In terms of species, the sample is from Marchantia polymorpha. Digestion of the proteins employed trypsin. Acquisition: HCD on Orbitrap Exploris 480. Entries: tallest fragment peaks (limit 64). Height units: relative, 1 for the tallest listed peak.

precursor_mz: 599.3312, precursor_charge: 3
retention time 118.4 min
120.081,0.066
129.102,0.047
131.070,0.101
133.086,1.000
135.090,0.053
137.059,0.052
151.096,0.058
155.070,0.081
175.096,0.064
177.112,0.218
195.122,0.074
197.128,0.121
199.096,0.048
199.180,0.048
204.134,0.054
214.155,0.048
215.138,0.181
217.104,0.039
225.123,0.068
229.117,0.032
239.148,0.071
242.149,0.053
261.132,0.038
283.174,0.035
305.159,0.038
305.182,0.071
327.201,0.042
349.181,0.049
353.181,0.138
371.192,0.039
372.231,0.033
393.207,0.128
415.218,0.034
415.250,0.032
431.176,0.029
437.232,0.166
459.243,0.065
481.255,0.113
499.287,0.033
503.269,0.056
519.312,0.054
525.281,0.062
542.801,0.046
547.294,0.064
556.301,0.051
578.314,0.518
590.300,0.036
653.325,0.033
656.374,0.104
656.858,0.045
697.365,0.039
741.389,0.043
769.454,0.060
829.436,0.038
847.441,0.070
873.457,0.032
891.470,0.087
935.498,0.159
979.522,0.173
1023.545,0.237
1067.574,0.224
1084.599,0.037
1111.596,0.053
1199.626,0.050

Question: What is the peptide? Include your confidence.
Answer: ELQLLDSDLLHTITGK
Reliability: 99%

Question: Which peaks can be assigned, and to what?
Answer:
1067.57	y10-NH3+
215.14	a2+
353.18	b3-H2O+
656.37	y6+
305.18	y3+
225.12	b2-H2O+
769.45	y7+
204.13	y2+
519.31	y5+
1199.63	y11+
129.10	y1-H2O+
542.80	y10++
656.86	y12++
371.19	b3+
1084.60	y10+
499.29	y9++

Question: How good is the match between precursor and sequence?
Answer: Referenced to the computed m/z of 599.3315, the error is -0.5 ppm.